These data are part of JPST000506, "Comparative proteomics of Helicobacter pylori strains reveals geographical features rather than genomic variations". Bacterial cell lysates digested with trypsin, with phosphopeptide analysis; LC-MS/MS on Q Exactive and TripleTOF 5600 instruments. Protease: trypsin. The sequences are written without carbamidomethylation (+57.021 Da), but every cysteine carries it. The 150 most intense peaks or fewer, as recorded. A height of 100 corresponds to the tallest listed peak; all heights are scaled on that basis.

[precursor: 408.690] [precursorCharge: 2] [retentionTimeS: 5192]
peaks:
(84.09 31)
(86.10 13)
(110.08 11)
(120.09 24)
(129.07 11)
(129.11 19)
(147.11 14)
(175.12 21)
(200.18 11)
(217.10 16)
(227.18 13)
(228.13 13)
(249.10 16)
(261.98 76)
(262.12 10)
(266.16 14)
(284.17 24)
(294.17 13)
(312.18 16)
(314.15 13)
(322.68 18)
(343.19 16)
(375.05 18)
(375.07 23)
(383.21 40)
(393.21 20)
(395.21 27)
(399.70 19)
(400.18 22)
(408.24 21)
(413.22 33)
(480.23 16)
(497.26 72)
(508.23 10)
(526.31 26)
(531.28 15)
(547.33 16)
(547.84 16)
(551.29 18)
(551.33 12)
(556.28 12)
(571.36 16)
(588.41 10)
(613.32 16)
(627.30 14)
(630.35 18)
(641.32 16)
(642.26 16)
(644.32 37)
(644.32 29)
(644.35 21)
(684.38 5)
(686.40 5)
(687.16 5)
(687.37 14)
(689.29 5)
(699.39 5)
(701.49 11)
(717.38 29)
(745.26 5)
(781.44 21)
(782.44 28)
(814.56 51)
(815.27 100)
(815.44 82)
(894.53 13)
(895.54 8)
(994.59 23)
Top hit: GDFNAHR, 98%
Elemental formula: C34H49N13O11; Monoisotopic mass: 815.3674 Da; Matched intensity: 19%; Cleavages seen: 5 of 6; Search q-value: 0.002; Organism: Helicobacter pylori; Precursor neutral mass: 815.365 Da; Cleavage: one end was not made by the enzyme
Peak annotations:
175.12 y1
294.17 y2-H2O
312.18 y2
314.15 y5-NH3 2+
383.21 y3
400.18 p-NH3 2+
480.23 y4-NH3
497.26 y4
627.30 y5-NH3
642.26 b6
644.32 y5